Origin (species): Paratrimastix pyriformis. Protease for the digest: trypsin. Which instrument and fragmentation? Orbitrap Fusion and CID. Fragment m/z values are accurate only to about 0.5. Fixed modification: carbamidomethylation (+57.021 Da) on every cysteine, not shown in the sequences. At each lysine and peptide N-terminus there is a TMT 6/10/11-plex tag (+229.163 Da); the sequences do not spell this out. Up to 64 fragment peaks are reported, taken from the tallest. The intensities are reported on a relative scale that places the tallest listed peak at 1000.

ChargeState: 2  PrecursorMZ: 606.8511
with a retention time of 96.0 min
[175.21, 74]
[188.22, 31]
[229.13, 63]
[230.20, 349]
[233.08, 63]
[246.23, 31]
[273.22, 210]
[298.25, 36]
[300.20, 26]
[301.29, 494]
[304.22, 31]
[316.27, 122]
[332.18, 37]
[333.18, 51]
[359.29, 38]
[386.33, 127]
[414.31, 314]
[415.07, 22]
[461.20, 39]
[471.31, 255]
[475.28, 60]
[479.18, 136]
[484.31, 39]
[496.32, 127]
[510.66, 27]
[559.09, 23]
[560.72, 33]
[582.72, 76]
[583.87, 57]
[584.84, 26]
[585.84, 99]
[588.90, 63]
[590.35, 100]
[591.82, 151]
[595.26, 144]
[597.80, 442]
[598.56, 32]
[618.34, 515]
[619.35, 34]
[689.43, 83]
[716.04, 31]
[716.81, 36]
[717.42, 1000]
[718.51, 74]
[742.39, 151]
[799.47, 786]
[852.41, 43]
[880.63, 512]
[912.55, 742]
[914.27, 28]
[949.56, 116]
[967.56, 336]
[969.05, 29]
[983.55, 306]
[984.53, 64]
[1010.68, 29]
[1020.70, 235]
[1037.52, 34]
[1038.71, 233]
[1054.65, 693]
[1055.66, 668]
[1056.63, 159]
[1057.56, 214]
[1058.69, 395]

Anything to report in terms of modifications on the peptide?
No, none to report.

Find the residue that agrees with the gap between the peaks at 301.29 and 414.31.
A gap of 113.02 fits leucine or isoleucine (L/I), residue mass 113.08.

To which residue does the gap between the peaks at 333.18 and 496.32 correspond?
The gap comes to 163.14. The residue that fits is tyrosine (Y), residue mass 163.06.

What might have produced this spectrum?
ALGFVYSAR [99%]

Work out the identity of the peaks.
175.21 = y1, 246.23 = y2, 333.18 = y3, 496.32 = y4, 595.26 = y5, 298.25 = y5++, 742.39 = y6, 799.47 = y7, 912.55 = y8, 301.29 = b1, 414.31 = b2, 471.31 = b3, 618.34 = b4, 717.42 = b5, 880.63 = b6, 967.56 = b7, 1038.71 = b8, 229.13 = y2-NH3, 316.27 = y3-NH3, 479.18 = y4-NH3, 949.56 = b7-H2O, 1020.70 = b8-H2O, 273.22 = a1, 386.33 = a2, 689.43 = a5, 1010.68 = a8, 597.80 = precursor-H2O++, 619.35 = b4 isotope, 718.51 = b5 isotope

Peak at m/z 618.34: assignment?
mz=618.34; ion=b4; description=the first 4 residues (ALGF), charge 1+